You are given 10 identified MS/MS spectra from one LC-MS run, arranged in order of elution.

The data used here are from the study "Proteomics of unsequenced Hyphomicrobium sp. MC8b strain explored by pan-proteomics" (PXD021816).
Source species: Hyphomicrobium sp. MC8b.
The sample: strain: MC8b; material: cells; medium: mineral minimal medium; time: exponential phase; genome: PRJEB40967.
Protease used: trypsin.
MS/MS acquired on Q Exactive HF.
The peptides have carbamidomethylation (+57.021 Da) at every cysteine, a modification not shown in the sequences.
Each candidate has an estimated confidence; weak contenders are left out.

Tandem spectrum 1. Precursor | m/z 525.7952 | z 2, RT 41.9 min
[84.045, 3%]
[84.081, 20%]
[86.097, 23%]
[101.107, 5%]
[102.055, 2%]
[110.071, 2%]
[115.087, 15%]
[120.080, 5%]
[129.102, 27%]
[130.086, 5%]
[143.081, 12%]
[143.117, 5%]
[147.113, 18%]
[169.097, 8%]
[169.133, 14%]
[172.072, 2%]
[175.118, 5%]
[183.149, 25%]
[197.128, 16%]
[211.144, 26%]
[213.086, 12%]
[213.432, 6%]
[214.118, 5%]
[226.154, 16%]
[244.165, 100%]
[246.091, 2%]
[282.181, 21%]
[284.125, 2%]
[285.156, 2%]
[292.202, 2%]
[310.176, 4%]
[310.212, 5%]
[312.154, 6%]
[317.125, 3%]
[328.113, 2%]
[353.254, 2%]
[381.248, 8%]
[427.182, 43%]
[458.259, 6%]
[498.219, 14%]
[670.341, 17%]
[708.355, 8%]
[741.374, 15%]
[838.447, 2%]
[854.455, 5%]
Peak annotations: 147.113 is y1 +K, 244.165 is y2 +P, 458.259 is y4 +VD, 670.341 is y6 +PD, 741.374 is y7 +A, 854.455 is y8 +L, 197.128 is b2 +VP, 310.212 is b3 +L, 381.248 is b4 +A, 129.102 is y1-18, 130.086 is y1-17, 226.154 is y2-18, 292.202 is b3-18, 169.133 is a2, 353.254 is a4, 169.097 is int. AP, 183.149 is int. PL-28, 211.144 is int. PL, 213.086 is int. PD, 282.181 is int. PLA, 284.125 is int. APD, 312.154 is int. PDV, 427.182 is int. PDVD, 84.081 is immonium K-17, 86.097 is immonium L/I, 101.107 is immonium K
Candidate peptides:
  VPLAPDVDPK (99%)
Elemental formula: C48H79N11O15

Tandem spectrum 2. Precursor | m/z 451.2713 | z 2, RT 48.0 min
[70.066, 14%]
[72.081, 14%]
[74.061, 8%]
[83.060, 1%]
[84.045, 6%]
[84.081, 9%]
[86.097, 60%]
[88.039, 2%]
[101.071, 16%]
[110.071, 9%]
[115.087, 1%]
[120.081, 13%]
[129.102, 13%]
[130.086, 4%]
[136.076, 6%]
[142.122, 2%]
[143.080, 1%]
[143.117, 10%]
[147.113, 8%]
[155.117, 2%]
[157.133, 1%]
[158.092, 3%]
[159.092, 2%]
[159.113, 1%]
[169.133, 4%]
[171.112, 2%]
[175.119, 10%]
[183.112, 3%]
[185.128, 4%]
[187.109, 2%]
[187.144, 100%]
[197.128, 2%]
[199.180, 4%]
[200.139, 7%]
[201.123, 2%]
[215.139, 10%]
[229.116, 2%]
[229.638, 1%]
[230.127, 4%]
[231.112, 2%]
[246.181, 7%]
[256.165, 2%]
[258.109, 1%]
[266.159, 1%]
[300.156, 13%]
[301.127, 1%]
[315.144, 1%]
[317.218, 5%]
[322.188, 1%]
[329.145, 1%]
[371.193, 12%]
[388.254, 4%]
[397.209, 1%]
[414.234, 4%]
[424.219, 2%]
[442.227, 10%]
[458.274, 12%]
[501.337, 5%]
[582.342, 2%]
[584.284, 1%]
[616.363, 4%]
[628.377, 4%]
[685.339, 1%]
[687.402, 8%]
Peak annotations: 147.113 is y1 +K, 246.181 is y2 +V, 317.218 is y3 +A, 388.254 is y4 +A, 501.337 is y5 +L, 616.363 is y6 +D, 687.402 is y7 +A, 215.139 is b2 +TL, 129.102 is y1-18, 130.086 is y1-17, 197.128 is b2-18, 74.061 is a1, 187.144 is a2, 115.087 is int. AA-28, 143.080 is int. AA, 143.117 is int. AV-28, 157.133 is int. LA-28, 171.112 is int. AV, 185.128 is int. LA, 201.123 is int. DL-28, 229.116 is int. DL, 256.165 is int. LAA, 300.156 is int. LAD, 371.193 is int. ADLA, 72.081 is immonium V, 84.081 is immonium K-17, 86.097 is immonium L/I, 88.039 is immonium D
Candidate peptides:
  TLADLAAVK (99%)
Elemental formula: C40H72N10O13

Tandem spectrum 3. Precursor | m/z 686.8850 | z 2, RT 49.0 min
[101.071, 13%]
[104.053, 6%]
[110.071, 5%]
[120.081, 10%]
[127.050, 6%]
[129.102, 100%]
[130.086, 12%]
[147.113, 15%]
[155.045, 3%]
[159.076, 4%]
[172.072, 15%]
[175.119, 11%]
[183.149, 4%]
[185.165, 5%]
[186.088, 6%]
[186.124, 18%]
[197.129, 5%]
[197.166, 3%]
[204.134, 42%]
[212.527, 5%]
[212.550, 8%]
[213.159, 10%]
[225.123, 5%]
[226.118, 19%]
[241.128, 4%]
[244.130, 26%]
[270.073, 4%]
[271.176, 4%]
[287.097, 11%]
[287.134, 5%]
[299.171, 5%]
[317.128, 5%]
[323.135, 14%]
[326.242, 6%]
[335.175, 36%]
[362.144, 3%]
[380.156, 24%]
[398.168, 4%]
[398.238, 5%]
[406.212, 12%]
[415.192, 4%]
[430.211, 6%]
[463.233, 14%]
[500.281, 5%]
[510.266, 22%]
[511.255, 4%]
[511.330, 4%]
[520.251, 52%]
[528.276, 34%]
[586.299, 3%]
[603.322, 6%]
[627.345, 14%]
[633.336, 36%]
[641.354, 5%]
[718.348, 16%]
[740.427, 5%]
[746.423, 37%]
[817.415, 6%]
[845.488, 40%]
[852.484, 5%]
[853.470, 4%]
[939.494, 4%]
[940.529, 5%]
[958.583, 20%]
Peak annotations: 147.113 is y1 +K, 204.134 is y2 +G, 335.175 is y3 +M, 406.212 is y4 +A, 463.233 is y5 +G, 520.251 is y6 +G, 633.336 is y7 +L, 746.423 is y8 +I, 845.488 is y9 +V, 958.583 is y10 +L, 172.072 is b2 +GN, 287.097 is b3 +D, 415.192 is b4 +K, 528.276 is b5 +L, 627.345 is b6 +V, 740.427 is b7 +I, 129.102 is y1-18, 130.086 is y1-17, 186.124 is y2-18, 155.045 is b2-17, 270.073 is b3-17, 398.168 is b4-17, 510.266 is b5-18, 511.255 is b5-17, 500.281 is a5, 185.165 is int. LV-28, 186.088 is int. GGA, 213.159 is int. LV, 244.130 is int. DK, 299.171 is int. LGGA, 317.128 is int. GGAM, 326.242 is int. LVI, 104.053 is immonium M
Candidate peptides:
  GNDKLVILGGAMGK (99%)
Elemental formula: C59H105N17O18S

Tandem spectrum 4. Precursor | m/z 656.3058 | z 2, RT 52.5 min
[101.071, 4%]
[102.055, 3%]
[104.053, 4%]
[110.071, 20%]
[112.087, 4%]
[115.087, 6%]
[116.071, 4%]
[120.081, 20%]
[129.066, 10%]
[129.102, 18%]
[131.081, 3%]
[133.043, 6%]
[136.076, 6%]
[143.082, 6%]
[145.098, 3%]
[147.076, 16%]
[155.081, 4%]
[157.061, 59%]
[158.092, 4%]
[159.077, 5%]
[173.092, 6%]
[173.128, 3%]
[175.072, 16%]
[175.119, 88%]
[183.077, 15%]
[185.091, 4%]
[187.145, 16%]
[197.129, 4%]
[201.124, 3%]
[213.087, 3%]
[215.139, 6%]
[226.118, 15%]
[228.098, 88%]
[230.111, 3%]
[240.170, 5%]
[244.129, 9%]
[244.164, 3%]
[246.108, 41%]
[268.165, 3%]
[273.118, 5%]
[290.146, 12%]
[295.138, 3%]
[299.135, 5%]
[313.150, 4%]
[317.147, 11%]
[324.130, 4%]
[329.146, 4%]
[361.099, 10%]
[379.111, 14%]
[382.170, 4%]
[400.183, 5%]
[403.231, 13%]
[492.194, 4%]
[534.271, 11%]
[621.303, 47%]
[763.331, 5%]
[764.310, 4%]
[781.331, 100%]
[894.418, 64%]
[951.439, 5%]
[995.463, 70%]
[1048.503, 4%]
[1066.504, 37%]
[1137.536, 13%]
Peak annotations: 175.119 is y1 +R, 290.146 is y2 +D, 403.231 is y3 +I, 534.271 is y4 +M, 621.303 is y5 +S, 781.331 is y6 +C, 894.418 is y7 +L, 995.463 is y8 +T, 1066.504 is y9 +A, 1137.536 is y10 +A, 175.072 is b2 +SS, 246.108 is b3 +A, 317.147 is b4 +A, 158.092 is y1-17, 273.118 is y2-17, 764.310 is y6-17, 157.061 is b2-18, 228.098 is b3-18, 299.135 is b4-18, 400.183 is b5-18, 147.076 is a2, 115.087 is int. AA-28, 131.081 is int. SA-28, 143.082 is int. AA, 145.098 is int. AT-28, 155.081 is int. AT-18, 159.077 is int. SA, 173.092 is int. AT, 187.145 is int. TL-28, 197.129 is int. TL-18, 215.139 is int. TL, 226.118 is int. AAT-18, 230.111 is int. SAA, 244.129 is int. AAT, 361.099 is int. CSM-18, 379.111 is int. CSM, 492.194 is int. LCSM, 104.053 is immonium M, 112.087 is immonium R-17, 133.043 is immonium C(cam)
Candidate peptides:
  SSAATLCSMIDR (99%)
Elemental formula: C51H90N16O20S2

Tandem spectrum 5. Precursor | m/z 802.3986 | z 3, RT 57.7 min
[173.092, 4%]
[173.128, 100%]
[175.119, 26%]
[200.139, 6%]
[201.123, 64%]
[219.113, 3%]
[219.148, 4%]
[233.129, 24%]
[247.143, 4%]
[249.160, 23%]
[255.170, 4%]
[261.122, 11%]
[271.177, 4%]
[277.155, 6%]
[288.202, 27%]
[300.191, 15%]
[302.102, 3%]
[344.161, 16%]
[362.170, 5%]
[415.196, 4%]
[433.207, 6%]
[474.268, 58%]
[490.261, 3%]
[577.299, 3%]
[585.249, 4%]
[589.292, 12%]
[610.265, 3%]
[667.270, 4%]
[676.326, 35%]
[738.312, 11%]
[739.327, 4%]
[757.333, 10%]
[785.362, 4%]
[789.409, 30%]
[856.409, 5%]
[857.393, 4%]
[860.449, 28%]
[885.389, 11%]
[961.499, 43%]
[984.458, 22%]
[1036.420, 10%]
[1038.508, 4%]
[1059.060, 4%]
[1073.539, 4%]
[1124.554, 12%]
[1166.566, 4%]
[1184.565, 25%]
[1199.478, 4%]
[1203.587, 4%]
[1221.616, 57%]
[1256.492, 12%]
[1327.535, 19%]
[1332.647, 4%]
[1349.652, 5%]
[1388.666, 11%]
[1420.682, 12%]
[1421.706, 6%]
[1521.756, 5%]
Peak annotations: 175.119 is y1 +R, 288.202 is y2 +I, 474.268 is y4 +GE, 589.292 is y5 +D, 676.326 is y6 +S, 789.409 is y7 +I, 860.449 is y8 +A, 961.499 is y9 +T, 1124.554 is y10 +Y, 1221.616 is y11 +P, 1349.652 is y12 +Q, 1420.682 is y13 +A, 1521.756 is y14 +T, 201.123 is b2 +TV, 300.191 is b3 +V, 1184.565 is b11, 271.177 is y2-17, 1203.587 is y11-18, 1332.647 is y12-17, 1038.508 is b10-18, 1166.566 is b11-18, 856.409 is b16-18^2+, 173.128 is a2, 173.092 is int. TA, 219.113 is int. FA, 219.148 is int. VF-28, 233.129 is int. PY-28, 247.143 is int. VF, 261.122 is int. PY, 344.161 is int. PYT-18, 362.170 is int. PYT, 433.207 is int. PYTA
Candidate peptides:
  TVVFANDHTAQPYTAISDGEIR (99%)
Elemental formula: C105H161N29O36

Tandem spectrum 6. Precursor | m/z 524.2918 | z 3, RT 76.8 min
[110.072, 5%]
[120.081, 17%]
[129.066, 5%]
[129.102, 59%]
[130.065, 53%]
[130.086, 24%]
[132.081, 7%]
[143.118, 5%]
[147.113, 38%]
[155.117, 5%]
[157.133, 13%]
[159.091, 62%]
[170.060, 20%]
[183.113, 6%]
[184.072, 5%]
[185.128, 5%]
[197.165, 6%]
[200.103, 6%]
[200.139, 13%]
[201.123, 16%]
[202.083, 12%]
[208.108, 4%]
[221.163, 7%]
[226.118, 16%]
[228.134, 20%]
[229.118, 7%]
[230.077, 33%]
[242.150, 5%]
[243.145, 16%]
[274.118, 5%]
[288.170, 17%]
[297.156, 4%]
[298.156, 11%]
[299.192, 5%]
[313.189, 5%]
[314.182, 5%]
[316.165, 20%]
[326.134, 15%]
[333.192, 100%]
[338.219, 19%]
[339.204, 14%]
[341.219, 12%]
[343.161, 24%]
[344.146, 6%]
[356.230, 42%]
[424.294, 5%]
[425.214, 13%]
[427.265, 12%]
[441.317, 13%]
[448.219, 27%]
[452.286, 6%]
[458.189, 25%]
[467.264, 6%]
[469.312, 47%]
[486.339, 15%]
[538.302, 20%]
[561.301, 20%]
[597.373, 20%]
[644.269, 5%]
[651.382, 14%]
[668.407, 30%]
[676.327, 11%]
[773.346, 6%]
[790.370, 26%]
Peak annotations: 147.113 is y1 +K, 333.192 is y2 +W, 448.219 is y3 +D, 561.301 is y4 +L, 676.327 is y5 +D, 790.370 is y6 +N, 243.145 is b2 +KN, 356.230 is b3 +I, 469.312 is b4 +I, 597.373 is b5 +Q, 299.192 is b5^2+, 668.407 is b6 +A, 129.102 is y1-18, 130.086 is y1-17, 316.165 is y2-17, 773.346 is y6-17, 226.118 is b2-17, 338.219 is b3-18, 339.204 is b3-17, 452.286 is b4-17, 651.382 is b6-17, 441.317 is a4, 157.133 is int. AL-28, 185.128 is int. AL, 200.103 is int. QA, 200.139 is int. NI-28, 201.123 is int. DL-28, 202.083 is int. ND-28, 228.134 is int. NI, 229.118 is int. DL, 230.077 is int. ND, 242.150 is int. IQ, 313.189 is int. IQA, 341.219 is int. NII, 343.161 is int. LND, 344.146 is int. DLD, 458.189 is int. NDLD, 159.091 is immonium W
Candidate peptides:
  KNIIQALNDLDWK (99%)
Elemental formula: C71H115N19O21

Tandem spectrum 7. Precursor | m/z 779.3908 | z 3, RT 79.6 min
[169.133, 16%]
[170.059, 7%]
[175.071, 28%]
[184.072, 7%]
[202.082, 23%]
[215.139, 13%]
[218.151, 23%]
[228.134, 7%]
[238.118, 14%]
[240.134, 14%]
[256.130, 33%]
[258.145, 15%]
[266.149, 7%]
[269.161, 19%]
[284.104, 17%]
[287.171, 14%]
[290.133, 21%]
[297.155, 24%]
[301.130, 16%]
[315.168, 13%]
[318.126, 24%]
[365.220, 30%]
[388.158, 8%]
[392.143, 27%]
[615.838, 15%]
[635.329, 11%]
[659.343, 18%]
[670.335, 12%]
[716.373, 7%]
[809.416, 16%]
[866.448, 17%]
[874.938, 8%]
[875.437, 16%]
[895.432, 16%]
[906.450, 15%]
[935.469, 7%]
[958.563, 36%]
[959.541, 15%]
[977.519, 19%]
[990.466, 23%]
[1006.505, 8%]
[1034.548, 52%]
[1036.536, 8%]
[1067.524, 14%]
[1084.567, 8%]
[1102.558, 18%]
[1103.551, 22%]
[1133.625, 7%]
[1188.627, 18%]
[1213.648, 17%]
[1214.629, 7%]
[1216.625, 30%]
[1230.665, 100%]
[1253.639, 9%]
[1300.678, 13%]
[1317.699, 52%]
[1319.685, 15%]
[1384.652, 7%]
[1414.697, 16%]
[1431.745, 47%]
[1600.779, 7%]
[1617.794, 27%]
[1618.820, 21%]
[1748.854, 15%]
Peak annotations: 218.151 is y2 +AK, 365.220 is y3 +F, 977.519 is y8, 1034.548 is y9 +G, 1133.625 is y10 +V, 1230.665 is y11 +P, 615.838 is y11^2+, 1317.699 is y12 +S, 659.343 is y12^2+, 1431.745 is y13 +N, 716.373 is y13^2+, 1617.794 is y14 +W, 809.416 is y14^2+, 1748.854 is y15 +M, 874.938 is y15^2+, 175.071 is b2 +SS, 1213.648 is y11-17, 1300.678 is y12-17, 1414.697 is y13-17, 1600.779 is y14-17, 256.130 is b3-18, 184.072 is int. NS-18, 202.082 is int. NS, 240.134 is int. GSL-18, 258.145 is int. GSL, 290.133 is int. MW-28, 301.130 is int. WN, 315.168 is int. GGSL, 318.126 is int. MW, 875.437 is y15^2+ isotope
Candidate peptides:
  SSVGGSLMWNSPVGPLRMDFAK (99%)
Elemental formula: C103H162N28O30S2

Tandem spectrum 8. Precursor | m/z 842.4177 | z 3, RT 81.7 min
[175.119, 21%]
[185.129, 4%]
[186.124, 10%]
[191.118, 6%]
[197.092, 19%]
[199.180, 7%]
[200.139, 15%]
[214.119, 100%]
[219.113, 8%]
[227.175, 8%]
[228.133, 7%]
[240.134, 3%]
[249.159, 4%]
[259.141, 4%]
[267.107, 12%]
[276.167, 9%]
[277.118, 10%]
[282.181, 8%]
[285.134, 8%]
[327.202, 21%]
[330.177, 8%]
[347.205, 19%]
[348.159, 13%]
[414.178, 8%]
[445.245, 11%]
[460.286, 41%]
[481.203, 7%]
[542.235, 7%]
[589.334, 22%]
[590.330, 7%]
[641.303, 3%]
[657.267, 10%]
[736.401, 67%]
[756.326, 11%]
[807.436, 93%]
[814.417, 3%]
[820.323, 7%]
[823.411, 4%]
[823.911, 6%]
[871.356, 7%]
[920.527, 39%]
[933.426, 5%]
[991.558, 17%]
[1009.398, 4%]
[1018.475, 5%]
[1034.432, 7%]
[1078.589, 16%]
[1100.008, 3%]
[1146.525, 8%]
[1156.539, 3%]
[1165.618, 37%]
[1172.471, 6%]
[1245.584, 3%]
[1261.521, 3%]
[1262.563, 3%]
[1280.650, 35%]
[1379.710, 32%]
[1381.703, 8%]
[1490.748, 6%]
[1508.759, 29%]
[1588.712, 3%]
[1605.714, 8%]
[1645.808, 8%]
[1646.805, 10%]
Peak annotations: 175.119 is y1 +R, 276.167 is y2 +T, 347.205 is y3 +A, 460.286 is y4 +I, 589.334 is y5 +E, 736.401 is y6 +F, 807.436 is y7 +A, 920.527 is y8 +I, 991.558 is y9 +A, 1078.589 is y10 +S, 1165.618 is y11 +S, 1280.650 is y12 +D, 1379.710 is y13 +V, 1508.759 is y14 +E, 1645.808 is y15 +H, 823.411 is y15^2+, 1018.475 is y19^2+, 1100.008 is y20^2+ +Y, 214.119 is b2 +VN, 327.202 is b3 +L, 1146.525 is b10, 1245.584 is b11 +V, 1605.714 is b15, 259.141 is y2-17, 330.177 is y3-17, 1490.748 is y14-18, 814.417 is y15-18^2+, 197.092 is b2-17, 1588.712 is b15-17, 186.124 is a2, 185.129 is int. AI, 191.118 is int. AF-28, 200.139 is int. NL-28, 219.113 is int. AF, 228.133 is int. NL, 267.107 is int. HE, 277.118 is int. FE, 285.134 is int. FH, 414.178 is int. FHE, 481.203 is int. HEVD, 823.911 is y15^2+ isotope, 1646.805 is y15 isotope
Candidate peptides:
  VNLYDGAFHEVDSSAIAFEIATR (99%)
Elemental formula: C113H169N29O37

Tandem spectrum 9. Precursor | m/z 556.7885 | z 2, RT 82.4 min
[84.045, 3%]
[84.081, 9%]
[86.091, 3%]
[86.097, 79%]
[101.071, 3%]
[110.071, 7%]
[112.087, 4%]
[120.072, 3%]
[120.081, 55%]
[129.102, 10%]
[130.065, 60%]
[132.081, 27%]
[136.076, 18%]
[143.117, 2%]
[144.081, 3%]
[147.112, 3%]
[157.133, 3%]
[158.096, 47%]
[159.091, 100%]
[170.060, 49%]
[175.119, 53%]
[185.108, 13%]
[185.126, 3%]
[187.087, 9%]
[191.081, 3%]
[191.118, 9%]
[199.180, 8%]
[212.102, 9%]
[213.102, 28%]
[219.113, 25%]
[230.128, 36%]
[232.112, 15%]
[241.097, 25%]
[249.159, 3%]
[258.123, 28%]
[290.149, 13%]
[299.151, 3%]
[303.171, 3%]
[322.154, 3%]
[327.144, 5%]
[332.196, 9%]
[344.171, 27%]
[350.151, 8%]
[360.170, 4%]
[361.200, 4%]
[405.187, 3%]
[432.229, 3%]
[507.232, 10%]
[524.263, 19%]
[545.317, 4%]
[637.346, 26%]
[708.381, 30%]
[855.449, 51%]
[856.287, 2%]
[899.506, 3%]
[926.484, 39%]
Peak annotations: 175.119 is y1 +R, 361.200 is y2 +W, 524.263 is y3 +Y, 637.346 is y4 +L, 708.381 is y5 +A, 855.449 is y6 +F, 926.484 is y7 +A, 258.123 is b2 +WA, 405.187 is b3 +F, 344.171 is y2-17, 507.232 is y3-17, 230.128 is a2, 191.118 is int. AF-28, 219.113 is int. AF, 290.149 is int. AFA, 322.154 is int. YW-28, 332.196 is int. FAL, 350.151 is int. YW, 86.097 is immonium L/I, 112.087 is immonium R-17, 120.081 is immonium F, 136.076 is immonium Y, 159.091 is immonium W
Candidate peptides:
  WAFALYWR (99%)
Elemental formula: C58H73N13O10

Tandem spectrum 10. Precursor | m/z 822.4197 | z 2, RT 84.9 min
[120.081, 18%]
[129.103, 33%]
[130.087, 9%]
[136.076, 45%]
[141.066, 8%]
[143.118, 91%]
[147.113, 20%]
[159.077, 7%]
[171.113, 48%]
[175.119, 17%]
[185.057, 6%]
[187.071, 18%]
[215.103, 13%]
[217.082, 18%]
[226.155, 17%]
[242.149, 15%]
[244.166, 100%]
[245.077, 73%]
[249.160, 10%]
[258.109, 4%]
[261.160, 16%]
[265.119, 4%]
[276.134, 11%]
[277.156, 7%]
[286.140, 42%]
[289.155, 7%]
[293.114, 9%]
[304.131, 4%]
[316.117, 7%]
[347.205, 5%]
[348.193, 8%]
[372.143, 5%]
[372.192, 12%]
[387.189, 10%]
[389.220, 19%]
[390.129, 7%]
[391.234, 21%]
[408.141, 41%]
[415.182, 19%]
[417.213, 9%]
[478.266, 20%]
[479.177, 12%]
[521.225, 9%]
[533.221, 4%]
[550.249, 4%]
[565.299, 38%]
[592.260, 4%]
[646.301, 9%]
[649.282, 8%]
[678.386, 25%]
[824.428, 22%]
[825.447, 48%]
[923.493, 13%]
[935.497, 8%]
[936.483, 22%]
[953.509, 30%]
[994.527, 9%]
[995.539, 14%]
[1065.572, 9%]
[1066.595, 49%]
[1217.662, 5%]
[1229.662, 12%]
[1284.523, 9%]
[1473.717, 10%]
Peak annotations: 147.113 is y1 +K, 244.166 is y2 +P, 478.266 is y4 +AY, 565.299 is y5 +S, 678.386 is y6 +L, 825.447 is y7 +F, 953.509 is y8 +Q, 1066.595 is y9 +L, 1229.662 is y10 +Y, 1473.717 is y12 +DE, 171.113 is b2 +AV, 286.140 is b3 +D, 415.182 is b4 +E, 129.103 is y1-18, 130.087 is y1-17, 226.155 is y2-18, 389.220 is y3-18, 935.497 is y8-18, 936.483 is y8-17, 143.118 is a2, 387.189 is a4, 141.066 is int. SA-18, 159.077 is int. SA, 215.103 is int. VD, 217.082 is int. DE-28, 242.149 is int. LQ, 245.077 is int. DE, 249.160 is int. YL-28, 261.160 is int. FL, 265.119 is int. EY-28, 276.134 is int. QF, 277.156 is int. YL, 293.114 is int. EY, 348.193 is int. FLS, 390.129 is int. DEY-18, 408.141 is int. DEY, 521.225 is int. DEYL, 120.081 is immonium F, 136.076 is immonium Y
Candidate peptides:
  AVDEYLQFLSAYPK (99%)
Elemental formula: C78H114N16O23